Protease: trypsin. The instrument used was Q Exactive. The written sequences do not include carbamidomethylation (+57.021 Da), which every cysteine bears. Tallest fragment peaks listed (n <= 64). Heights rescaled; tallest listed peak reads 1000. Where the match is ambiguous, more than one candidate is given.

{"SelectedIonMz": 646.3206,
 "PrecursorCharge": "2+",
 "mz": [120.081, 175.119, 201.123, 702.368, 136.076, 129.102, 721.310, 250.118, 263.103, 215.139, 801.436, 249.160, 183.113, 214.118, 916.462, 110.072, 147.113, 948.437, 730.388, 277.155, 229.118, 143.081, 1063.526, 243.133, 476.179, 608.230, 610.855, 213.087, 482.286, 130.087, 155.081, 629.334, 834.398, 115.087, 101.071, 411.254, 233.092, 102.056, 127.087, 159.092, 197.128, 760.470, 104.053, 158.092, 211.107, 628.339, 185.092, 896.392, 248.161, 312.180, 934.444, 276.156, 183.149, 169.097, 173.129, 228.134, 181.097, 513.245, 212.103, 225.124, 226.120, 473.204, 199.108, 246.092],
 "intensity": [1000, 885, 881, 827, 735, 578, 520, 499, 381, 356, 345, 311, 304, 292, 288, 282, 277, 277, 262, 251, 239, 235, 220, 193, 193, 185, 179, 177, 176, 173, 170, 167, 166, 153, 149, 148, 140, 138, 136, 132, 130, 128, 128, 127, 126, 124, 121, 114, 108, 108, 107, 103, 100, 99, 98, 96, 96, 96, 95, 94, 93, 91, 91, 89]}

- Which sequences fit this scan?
  EVFDVGYAVHR [90%]

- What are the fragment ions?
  {"y1": 175.119, "y2": 312.180, "y4": 482.286, "y6": 702.368, "y7": 801.436, "y8": 916.462, "y9": 1063.526, "b2": 229.118, "y1-NH3": 158.092, "b2-H2O": 211.107, "b4-H2O": 473.204, "a1": 102.056, "a2": 201.123, "internal-FD": 263.103, "imm H": 110.072, "imm F": 120.081, "imm Y": 136.076}